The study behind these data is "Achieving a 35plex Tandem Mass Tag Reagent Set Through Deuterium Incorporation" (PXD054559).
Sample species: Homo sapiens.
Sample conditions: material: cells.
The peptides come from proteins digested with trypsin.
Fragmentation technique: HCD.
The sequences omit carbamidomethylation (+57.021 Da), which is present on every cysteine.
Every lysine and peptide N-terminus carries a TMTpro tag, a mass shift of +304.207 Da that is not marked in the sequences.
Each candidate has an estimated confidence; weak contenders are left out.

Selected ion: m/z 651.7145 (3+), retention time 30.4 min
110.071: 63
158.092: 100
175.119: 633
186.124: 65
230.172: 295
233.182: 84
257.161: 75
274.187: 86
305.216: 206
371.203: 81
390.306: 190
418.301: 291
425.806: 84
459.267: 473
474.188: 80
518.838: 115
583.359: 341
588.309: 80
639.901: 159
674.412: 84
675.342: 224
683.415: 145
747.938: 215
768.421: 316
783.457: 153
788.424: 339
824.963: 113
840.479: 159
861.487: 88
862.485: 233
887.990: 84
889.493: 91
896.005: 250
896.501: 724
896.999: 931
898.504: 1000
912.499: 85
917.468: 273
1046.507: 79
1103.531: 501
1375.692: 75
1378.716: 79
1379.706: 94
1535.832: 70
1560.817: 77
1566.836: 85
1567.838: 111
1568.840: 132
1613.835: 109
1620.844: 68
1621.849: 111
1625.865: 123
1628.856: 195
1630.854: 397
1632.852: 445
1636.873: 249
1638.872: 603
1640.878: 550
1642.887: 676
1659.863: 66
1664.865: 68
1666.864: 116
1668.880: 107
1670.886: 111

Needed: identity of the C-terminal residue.
Residue: arginine (R).

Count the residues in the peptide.
It contains 12 residues.

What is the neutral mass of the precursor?
Neutral mass: 1952.122 Da; formula: (m/z − 1.00728) × 3.

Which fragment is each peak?
158.092 y1-17, 175.119 y1, 257.161 y2-17, 274.187 y2, 305.216 tag ion, 371.203 y3-17, 390.306 a1, 418.301 b1, 425.806 b2^2, 459.267 y4, 518.838 b4^2, 583.359 b5^2, 588.309 y5, 639.901 b6^2, 674.412 b7-18^2, 675.342 y6, 683.415 b7^2, 747.938 b8^2, 768.421 y11^2, 783.457 b9^2, 788.424 y7, 840.479 b10^2, 917.468 y8, 1046.507 y9, 1103.531 y10, 1535.832 y11

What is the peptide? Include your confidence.
IKGEELSEANVR
Chance of being right: 99%

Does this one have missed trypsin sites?
1 missed, following K2.

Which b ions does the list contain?
b1, b2, b4, b5, b6, b7, b8, b9 and b10.

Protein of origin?
Dynactin subunit 1 (DCTN1, Q14203), residues 961 to 972.

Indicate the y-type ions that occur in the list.
y1, y2, y4, y5, y6, y7, y8, y9, y10 and y11.